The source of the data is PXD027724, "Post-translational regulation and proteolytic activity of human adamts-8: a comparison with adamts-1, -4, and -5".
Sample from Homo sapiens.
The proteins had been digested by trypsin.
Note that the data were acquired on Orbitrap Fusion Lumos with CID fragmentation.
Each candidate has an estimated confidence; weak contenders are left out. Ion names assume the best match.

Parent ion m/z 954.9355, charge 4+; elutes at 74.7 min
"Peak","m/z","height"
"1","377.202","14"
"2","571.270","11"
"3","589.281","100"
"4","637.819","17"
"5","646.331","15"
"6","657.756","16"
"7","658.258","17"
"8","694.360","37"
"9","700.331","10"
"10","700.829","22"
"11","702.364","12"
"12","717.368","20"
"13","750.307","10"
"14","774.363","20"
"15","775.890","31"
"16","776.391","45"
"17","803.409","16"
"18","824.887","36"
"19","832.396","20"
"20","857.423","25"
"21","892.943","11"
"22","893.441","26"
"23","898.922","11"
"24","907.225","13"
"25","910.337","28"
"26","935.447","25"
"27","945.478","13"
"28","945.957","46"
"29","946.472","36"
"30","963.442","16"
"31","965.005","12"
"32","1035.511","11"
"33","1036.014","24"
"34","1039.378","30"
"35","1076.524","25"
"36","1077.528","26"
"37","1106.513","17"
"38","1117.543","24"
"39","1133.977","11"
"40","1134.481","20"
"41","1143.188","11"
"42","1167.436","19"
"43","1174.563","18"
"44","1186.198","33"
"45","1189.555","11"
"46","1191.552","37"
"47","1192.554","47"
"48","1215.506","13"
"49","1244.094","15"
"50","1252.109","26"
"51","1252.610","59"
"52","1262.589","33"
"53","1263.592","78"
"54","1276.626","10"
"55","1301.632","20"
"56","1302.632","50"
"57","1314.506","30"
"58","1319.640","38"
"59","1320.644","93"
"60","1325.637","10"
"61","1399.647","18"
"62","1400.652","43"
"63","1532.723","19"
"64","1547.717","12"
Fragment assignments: [(750.31, "y_6"), (910.34, "y_7 +C[Carbamidomethyl]"), (1039.38, "y_8 +E"), (1167.44, "y_9 +Q"), (1314.51, "y_10 +F"), (657.76, "y_10++"), (1133.98, "y_18++"), (1215.51, "y_19++ +Y"), (935.45, "b_7"), (637.82, "b_10++ +PEL"), (694.36, "b_11++ +L"), (775.89, "b_12++ +Y"), (857.42, "b_13++ +Y"), (892.94, "b_14++ +A"), (1035.51, "b_16++ +NK[Carbamyl]"), (1252.11, "b_20++"), (1325.64, "b_21++ +F"), (658.26, "y_10++ iso1"), (776.39, "b_12++ iso1"), (1036.01, "b_16++ iso1"), (1134.48, "y_18++ iso1"), (1252.61, "b_20++ iso1")]
Top hit: RHPYFYAPELLYYANK[Carbamyl]YNGVFQEC[Carbamidomethyl]C[Carbamidomethyl]QAEDK
Chance of being right: 40%